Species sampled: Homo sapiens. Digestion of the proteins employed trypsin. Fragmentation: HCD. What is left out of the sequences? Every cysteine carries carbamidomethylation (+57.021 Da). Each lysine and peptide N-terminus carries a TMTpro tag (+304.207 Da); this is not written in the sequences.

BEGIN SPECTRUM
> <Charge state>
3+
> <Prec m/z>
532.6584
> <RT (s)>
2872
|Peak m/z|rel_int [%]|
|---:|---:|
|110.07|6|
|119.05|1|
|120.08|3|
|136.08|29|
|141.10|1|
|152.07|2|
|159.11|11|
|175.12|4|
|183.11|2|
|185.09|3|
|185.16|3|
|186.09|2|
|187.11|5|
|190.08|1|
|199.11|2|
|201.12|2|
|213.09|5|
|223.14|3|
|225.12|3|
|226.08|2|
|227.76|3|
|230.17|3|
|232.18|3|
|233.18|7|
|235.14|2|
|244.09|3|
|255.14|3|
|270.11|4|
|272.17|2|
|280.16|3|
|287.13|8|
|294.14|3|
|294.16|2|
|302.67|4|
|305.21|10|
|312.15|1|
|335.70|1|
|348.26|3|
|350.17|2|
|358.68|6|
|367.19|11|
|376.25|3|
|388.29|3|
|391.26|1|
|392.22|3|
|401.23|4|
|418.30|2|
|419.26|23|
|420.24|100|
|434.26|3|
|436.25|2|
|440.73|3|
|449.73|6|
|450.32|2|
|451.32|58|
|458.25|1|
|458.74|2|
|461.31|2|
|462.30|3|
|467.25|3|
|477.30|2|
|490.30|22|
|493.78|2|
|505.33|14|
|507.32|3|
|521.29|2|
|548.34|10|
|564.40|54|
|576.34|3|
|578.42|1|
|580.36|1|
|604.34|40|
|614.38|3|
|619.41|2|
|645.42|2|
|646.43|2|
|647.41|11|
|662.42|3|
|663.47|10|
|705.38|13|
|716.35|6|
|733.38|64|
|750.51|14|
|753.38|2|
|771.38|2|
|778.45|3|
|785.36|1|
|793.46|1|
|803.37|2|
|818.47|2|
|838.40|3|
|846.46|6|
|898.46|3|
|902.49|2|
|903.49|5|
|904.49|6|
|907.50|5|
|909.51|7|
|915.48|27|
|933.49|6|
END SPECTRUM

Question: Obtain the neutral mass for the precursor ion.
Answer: 1594.953 Da, found by subtracting 1.00728 from the m/z and multiplying the difference by 3.

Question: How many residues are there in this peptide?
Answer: 9 residues in total.

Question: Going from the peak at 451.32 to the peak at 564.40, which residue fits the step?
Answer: The interval measures 113.08 and matches leucine or isoleucine (L/I), residue mass 113.08.

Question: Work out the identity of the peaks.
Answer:
int(SV-CO): 159.11
int(LS-H2O): 183.11
int(AN): 186.09
int(SV): 187.11
int(LS): 201.12
int(NE-H2O): 226.08
int(NE): 244.09
cleaved tag: 305.21
a1: 391.26
b1: 419.26
y1: 451.32
a2: 462.30
b2: 490.30
y2: 564.40
a3: 576.34
b3: 604.34
y3: 663.47
a4: 705.38
b4-NH3: 716.35
b4: 733.38
y4: 750.51
a5: 818.47
b5: 846.46
b6-H2O: 915.48
b6: 933.49

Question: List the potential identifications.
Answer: NANELSVLK
Reliability: 99%
Could also be: n/a

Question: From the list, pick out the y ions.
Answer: y1, y2, y3 and y4.

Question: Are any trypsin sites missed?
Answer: Zero.